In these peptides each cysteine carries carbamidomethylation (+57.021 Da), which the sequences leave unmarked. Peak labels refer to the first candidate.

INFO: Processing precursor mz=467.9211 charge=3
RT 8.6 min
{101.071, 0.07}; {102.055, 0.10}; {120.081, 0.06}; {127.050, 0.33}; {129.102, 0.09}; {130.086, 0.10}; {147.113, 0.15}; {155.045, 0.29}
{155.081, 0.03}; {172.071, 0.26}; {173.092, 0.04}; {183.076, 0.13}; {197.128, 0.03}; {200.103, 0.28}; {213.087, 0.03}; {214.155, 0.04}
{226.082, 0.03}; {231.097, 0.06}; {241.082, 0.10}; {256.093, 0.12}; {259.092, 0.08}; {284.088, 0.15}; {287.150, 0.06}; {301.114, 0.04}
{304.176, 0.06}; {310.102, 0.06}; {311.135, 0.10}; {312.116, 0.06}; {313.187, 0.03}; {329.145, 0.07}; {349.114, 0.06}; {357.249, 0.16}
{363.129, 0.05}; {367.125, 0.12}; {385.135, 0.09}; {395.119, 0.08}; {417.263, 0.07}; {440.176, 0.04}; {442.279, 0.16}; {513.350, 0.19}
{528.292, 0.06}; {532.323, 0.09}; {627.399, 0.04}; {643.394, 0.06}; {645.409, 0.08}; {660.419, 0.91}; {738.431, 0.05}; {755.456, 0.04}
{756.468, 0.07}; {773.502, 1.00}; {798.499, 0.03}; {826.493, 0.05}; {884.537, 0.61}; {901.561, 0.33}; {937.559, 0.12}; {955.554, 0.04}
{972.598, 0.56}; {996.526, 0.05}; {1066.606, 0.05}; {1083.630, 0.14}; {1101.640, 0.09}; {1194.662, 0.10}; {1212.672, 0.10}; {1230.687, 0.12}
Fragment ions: imm Q 101.071, imm E 102.055, imm F 120.081, y(1)-H2O 129.102, y(1)-NH3 130.086, y(1) 147.113, b(2)-NH3 155.045, b(2) 172.071, int. AQ 200.103, int. EE-CO 231.097, int. EE-H2O 241.082, int. EE 259.092, b(3)-NH3 284.088, b(3) 301.114, int. FR 304.176, int. EAQ-H2O 311.135, int. AQI 313.187, int. EAQ 329.145, y(3) 357.249, int. IFR 417.263, y(4) 513.350, y(5)-NH3 643.394, y(5) 660.419, y(6) 773.502, y(7)-NH3 884.537, y(7) 901.561, y(8) 972.598, y(9)-H2O 1083.630, y(9) 1101.640, y(10)-H2O 1212.672, y(10) 1230.687
Match: GNEEAQIFRPLK
Estimated confidence: very high, 99%
PTMs: none | Molecular formula: C62H100N18O19 | Error: +0.2 ppm | Bond coverage: 9 of 11 | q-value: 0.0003 | Residues whose order the peaks leave open: G1-N2, P10-L11

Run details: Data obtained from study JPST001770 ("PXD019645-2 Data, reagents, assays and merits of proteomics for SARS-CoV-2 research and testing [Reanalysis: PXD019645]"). The proteins had been digested by trypsin. Data were collected on Orbitrap Fusion Lumos.